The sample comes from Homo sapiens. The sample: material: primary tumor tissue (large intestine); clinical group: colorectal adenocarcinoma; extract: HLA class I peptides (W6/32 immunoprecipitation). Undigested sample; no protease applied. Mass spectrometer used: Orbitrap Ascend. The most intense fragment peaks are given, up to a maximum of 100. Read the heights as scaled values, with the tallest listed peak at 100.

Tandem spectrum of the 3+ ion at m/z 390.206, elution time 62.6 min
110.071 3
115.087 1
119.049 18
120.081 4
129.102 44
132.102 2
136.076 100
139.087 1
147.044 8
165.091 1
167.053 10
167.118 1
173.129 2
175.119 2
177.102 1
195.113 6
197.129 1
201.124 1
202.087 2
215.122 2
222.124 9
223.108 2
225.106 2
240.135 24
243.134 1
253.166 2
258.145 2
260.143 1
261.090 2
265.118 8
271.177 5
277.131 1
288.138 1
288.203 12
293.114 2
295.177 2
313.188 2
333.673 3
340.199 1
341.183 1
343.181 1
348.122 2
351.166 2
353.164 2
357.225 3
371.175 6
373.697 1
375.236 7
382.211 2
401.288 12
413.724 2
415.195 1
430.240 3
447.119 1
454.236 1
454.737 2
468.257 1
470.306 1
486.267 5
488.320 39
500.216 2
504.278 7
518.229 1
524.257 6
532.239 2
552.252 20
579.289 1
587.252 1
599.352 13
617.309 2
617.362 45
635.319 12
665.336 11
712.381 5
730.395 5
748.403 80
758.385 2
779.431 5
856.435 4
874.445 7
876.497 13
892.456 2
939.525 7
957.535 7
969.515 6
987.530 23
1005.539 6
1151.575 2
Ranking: {"YEKMESLRL": "very strong"}
Chemical formula: C51H85N13O16S; Calculated monoisotopic mass: 1167.5958 Da; Taxon: Homo sapiens; Precursor neutral mass: 1167.596 Da
Fragment annotation:
mz,ion
132.102,y1
136.076,imm Y
173.129,internal-SL-CO
201.124,internal-SL
240.135,internal-EK-H2O
258.145,internal-EK
260.143,internal-KM
261.090,internal-ME
265.118,a2
271.177,y2-NH3
288.203,y2
293.114,b2
348.122,internal-MES
357.225,internal-SLR
401.288,y3
430.240,y7-NH3++
470.306,y4-H2O
486.267,internal-ESLR
488.320,y4
518.229,internal-EKME
524.257,a4
552.252,b4
599.352,y5-H2O
617.362,y5
730.395,y6-H2O
748.403,y6
876.497,y7
987.530,y8-H2O
1005.539,y8